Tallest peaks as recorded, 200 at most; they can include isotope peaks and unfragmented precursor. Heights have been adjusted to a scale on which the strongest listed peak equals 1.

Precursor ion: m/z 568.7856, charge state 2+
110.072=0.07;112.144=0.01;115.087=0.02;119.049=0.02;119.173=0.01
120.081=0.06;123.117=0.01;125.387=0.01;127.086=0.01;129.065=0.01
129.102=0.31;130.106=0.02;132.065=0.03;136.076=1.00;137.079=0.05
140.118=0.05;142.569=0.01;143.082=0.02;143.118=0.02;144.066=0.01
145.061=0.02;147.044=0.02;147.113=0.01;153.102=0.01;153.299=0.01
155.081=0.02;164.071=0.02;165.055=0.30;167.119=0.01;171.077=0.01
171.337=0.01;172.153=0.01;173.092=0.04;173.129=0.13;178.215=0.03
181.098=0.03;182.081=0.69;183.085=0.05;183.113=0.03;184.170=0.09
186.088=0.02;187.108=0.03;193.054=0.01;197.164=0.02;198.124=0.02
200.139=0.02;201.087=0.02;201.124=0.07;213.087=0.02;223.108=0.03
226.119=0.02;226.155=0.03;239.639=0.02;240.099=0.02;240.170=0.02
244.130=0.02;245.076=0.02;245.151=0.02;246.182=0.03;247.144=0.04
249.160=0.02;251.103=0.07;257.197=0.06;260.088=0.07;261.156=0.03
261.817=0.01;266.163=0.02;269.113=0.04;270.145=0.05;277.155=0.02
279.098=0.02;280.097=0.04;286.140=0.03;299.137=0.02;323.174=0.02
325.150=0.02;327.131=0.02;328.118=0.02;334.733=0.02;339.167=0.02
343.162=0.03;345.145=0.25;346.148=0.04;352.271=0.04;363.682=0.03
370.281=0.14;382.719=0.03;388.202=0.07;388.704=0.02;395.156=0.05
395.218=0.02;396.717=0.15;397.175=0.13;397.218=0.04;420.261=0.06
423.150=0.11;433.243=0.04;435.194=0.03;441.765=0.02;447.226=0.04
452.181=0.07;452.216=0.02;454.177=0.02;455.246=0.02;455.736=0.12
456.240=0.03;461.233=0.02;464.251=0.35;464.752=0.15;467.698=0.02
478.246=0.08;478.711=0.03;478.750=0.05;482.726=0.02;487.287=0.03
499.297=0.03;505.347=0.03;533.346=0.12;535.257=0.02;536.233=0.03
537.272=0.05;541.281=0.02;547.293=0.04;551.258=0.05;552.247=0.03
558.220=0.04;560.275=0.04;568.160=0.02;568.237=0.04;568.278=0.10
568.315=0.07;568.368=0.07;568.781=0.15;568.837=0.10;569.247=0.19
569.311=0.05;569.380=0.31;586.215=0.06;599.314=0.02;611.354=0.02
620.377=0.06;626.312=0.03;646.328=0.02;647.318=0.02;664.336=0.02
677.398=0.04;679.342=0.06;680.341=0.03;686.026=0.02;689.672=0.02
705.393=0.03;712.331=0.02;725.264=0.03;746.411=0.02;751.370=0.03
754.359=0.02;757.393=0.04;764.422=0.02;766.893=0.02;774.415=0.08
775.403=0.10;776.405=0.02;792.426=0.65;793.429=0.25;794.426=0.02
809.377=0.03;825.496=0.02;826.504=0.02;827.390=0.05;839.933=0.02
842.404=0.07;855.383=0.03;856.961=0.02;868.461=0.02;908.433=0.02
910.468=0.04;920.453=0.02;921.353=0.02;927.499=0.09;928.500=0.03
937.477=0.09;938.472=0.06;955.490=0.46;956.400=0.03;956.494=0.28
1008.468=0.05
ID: KKIYSGDYY
Estimated confidence: 99%
Other possibilities: n/a
Modifications: none; Formula: C54H77N11O16; Calculated monoisotopic mass: 1135.5550 Da; Precursor error: +1.5 ppm; Explained intensity: 49%; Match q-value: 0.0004; Taxon: Homo sapiens; Order not fixed by the main ion series: none
Annotation:
182.08  y(1) +Y
345.15  y(2) +Y
1008.47  y(8)
257.20  b(2) +KK
370.28  b(3) +I
533.35  b(4) +Y
620.38  b(5) +S
677.40  b(6) +G
792.43  b(7) +D
396.72  b(7)²⁺
955.49  b(8) +Y
478.25  b(8)²⁺
164.07  y(1)-H2O
586.22  y(5)-H2O
240.17  b(2)-NH3
352.27  b(3)-H2O
774.42  b(7)-H2O
775.40  b(7)-NH3
388.20  b(7)-NH3²⁺
937.48  b(8)-H2O
505.35  a(4)
927.50  a(8)
560.28  precursor-NH3²⁺
568.78  precursor²⁺
145.06  internal SG
223.11  internal YS-CO
249.16  internal IY-CO
251.10  internal YS
260.09  internal SGD
277.16  internal IY
279.10  internal DY
423.15  internal YSGD
136.08  immonium Y
137.08  immonium Y 13C
183.09  y(1) 13C
346.15  y(2) 13C
388.70  b(7)-NH3²⁺ 13C
397.22  b(7)²⁺ 13C
478.75  b(8)²⁺ 13C
776.41  b(7)-NH3 13C
793.43  b(7) 13C
794.43  b(7) 13C2
928.50  a(8) 13C
956.49  b(8) 13C

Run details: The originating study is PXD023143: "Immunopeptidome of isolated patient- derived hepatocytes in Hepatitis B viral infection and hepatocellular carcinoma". Organism(s): Homo sapiens. The workflow contained no protease digestion step. The instrument in this experiment was Orbitrap Fusion Lumos; ions were fragmented by HCD.